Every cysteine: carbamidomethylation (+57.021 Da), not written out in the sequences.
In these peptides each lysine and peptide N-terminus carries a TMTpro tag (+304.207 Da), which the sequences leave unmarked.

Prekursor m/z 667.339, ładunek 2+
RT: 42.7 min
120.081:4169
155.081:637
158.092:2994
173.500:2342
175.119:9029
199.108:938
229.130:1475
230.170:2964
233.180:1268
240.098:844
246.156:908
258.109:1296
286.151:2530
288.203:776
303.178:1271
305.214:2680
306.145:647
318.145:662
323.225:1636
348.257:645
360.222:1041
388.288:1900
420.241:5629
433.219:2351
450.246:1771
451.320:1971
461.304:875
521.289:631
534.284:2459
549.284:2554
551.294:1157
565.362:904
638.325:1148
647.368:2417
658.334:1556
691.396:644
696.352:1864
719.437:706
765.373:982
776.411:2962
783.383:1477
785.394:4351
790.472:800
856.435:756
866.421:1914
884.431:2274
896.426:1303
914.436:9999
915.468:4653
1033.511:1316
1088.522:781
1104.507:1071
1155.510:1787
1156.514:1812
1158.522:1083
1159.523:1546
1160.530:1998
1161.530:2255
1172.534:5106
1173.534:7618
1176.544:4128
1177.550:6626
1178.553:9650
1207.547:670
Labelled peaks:
m/z 120.08: imm F
m/z 158.09: y(1)-NH3
m/z 175.12: y(1)
m/z 229.13: y(2)-NH3
m/z 246.16: y(2)
m/z 286.15: y(3)-NH3
m/z 303.18: y(3)
m/z 305.21: cleaved tag
m/z 306.15: int TFG
m/z 420.24: b(1)
m/z 433.22: y(4)-NH3
m/z 450.25: y(4)
m/z 521.29: a(2)
m/z 549.28: b(2)
m/z 551.29: y(5)
m/z 638.33: y(6)
m/z 658.33: prec-H2O++
m/z 696.35: b(3)
m/z 765.37: b(4)-H2O
m/z 783.38: b(4)
m/z 785.39: y(7)
m/z 856.44: a(5)
m/z 866.42: b(5)-H2O
m/z 884.43: b(5)
m/z 896.43: y(8)-H2O
m/z 914.44: y(8)
m/z 1088.52: b(7)
Candidate: DEFSTFGAR
Assignment confidence: secure, 99%
Modifications: only the fixed ones | Chemical formula: C53[13C]7H89N13[15N]2O19 | Calculated mass: 1332.6635 Da | Bonds covered: 8 of 8 | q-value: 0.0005 | Protein match: Calcium homeostasis endoplasmic reticulum protein (Cherp, D3ZAX5) | Position in protein: 926-934 | Organism: Rattus norvegicus | Precursor neutral mass: 1332.663 Da | Order not fixed by the main ion series: none

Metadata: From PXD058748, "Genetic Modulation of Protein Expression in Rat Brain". The biological source of the sample is Rattus norvegicus. The sample: material: whole brain. The peptides come from proteins digested with trypsin. Setup: Orbitrap Fusion, HCD.